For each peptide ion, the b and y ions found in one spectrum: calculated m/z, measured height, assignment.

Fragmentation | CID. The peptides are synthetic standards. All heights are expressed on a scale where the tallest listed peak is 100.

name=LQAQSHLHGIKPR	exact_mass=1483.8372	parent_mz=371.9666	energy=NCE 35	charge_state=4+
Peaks
  134.094=1 (y3³⁺)
  136.589=1 (y2²⁺)
  175.119=2 (y1)
  200.637=7 (y3²⁺)
  236.482=1 (y6³⁺)
  242.150=36 (b2)
  257.179=2 (y4²⁺)
  272.172=6 (y2)
  274.177=1 (y7³⁺)
  285.690=12 (y5²⁺)
  305.831=1 (b8³⁺)
  313.187=2 (b3)
  319.863=3 (y8³⁺)
  324.839=1 (b9³⁺)
  348.874=7 (y9³⁺)
  354.219=14 (y6²⁺)
  362.533=1 (b10³⁺)
  389.714=1 (b7²⁺)
  400.267=5 (y3)
  405.232=3 (b11³⁺)
  410.761=7 (y7²⁺)
  415.239=7 (y11³⁺)
  437.582=1 (b12³⁺)
  441.246=2 (b4)
  457.925=100 (y12³⁺)
  458.243=100 (b8²⁺)
  479.291=12 (y8²⁺)
  486.754=7 (b9²⁺)
  513.351=3 (y4)
  522.807=38 (y9²⁺)
  528.278=1 (b5)
  543.296=3 (b10²⁺)
  570.372=4 (y5)
  586.836=6 (y10²⁺)
  607.344=1 (b11²⁺)
  622.355=1 (y11²⁺)
  665.337=1 (b6)
  686.384=1 (y12²⁺)
  707.431=1 (y6)
  778.421=1 (b7)
  820.515=1 (y7)
  915.480=1 (b8)
  957.574=1 (y8)
  972.501=1 (b9)
  1085.585=1 (b10)

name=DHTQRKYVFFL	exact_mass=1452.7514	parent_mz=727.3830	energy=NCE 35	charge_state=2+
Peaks
  253.093=16 (b2)
  279.170=7 (y2)
  354.141=4 (b3)
  383.701=1 (b6²⁺)
  426.239=5 (y3)
  465.233=5 (b7²⁺)
  482.199=2 (b4)
  514.767=13 (b8²⁺)
  525.307=4 (y4)
  588.301=52 (b9²⁺)
  601.340=6 (y9²⁺)
  638.300=8 (b5)
  661.836=91 (b10²⁺)
  669.870=100 (y10²⁺)
  688.370=3 (y5)
  766.395=10 (b6)
  816.465=4 (y6)
  929.459=15 (b7)
  972.567=3 (y7)
  1028.527=31 (b8)
  1100.625=5 (y8)
  1175.596=6 (b9)
  1201.673=10 (y9)
  1322.664=1 (b10)
  1338.732=1 (y10)

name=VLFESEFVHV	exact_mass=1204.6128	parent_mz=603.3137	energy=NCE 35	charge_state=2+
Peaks
  213.160=23 (b2)
  255.145=11 (y2)
  354.214=4 (y3)
  359.182=1 (y6²⁺)
  360.228=9 (b3)
  423.703=1 (y7²⁺)
  489.271=14 (b4)
  497.237=53 (y8²⁺)
  501.282=17 (y4)
  544.774=12 (b9²⁺)
  553.779=5 (y9²⁺)
  576.303=4 (b5)
  630.325=11 (y5)
  705.345=8 (b6)
  717.357=45 (y6)
  846.399=31 (y7)
  852.414=3 (b7)
  951.482=8 (b8)
  993.468=100 (y8)
  1088.541=1 (b9)
  1106.552=3 (y9)

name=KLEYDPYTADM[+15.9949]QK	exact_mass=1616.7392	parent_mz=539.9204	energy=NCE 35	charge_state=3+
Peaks
  186.118=1 (b3²⁺)
  242.186=1 (b2)
  267.650=1 (b4²⁺)
  269.121=1 (y4²⁺)
  275.171=2 (y2)
  304.639=5 (y5²⁺)
  325.163=1 (b5²⁺)
  355.163=21 (y6²⁺)
  371.229=2 (b3)
  373.690=5 (b6²⁺)
  422.207=7 (y3)
  436.695=1 (y7²⁺)
  455.221=15 (b7²⁺)
  485.221=6 (y8²⁺)
  505.745=29 (b8²⁺)
  534.292=100 (b4)
  537.234=1 (y4)
  542.734=1 (y9²⁺)
  598.777=2 (b10²⁺)
  608.271=23 (y5)
  624.266=1 (y10²⁺)
  649.319=34 (b5)
  672.295=5 (b11²⁺)
  688.787=1 (y11²⁺)
  709.319=34 (y6)
  736.324=15 (b12²⁺)
  745.329=1 (y12²⁺)
  746.372=18 (b6)
  872.382=1 (y7)
  909.435=14 (b7)
  969.435=1 (y8)
  1010.483=2 (b8)
  1084.462=1 (y9)
  1196.547=1 (b10)

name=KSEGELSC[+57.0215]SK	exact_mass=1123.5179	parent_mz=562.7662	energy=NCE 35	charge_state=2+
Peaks
  216.134=8 (b2)
  234.145=5 (y2)
  266.124=2 (b5²⁺)
  297.649=2 (y5²⁺)
  322.666=3 (b6²⁺)
  345.177=8 (b3)
  362.171=1 (y6²⁺)
  366.182=3 (b7²⁺)
  394.175=7 (y3)
  402.198=1 (b4)
  446.197=7 (b8²⁺)
  455.203=4 (y8²⁺)
  481.208=19 (y4)
  489.713=7 (b9²⁺)
  498.719=3 (y9²⁺)
  531.241=54 (b5)
  594.292=22 (y5)
  644.325=5 (b6)
  723.334=5 (y6)
  731.357=7 (b7)
  780.356=31 (y7)
  891.388=14 (b8)
  909.398=25 (y8)
  978.420=22 (b9)
  996.430=100 (y9)

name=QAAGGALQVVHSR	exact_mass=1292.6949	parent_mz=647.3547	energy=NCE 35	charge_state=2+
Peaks
  200.103=12 (b2)
  262.151=34 (y2)
  271.140=12 (b3)
  328.162=10 (b4)
  363.206=2 (y6²⁺)
  385.183=3 (b5)
  399.210=89 (y3)
  419.748=3 (y7²⁺)
  455.267=10 (y8²⁺)
  456.220=13 (b6)
  498.278=76 (y4)
  512.288=20 (y10²⁺)
  547.807=100 (y11²⁺)
  560.299=9 (b12²⁺)
  569.304=18 (b7)
  583.325=34 (y12²⁺)
  597.347=56 (y5)
  697.363=7 (b8)
  725.405=55 (y6)
  796.431=17 (b9)
  838.489=36 (y7)
  895.500=32 (b10)
  909.526=17 (y8)
  966.548=14 (y9)
  1023.569=58 (y10)
  1032.558=24 (b11)
  1094.607=26 (y11)
  1119.591=14 (b12)
  1165.644=2 (y12)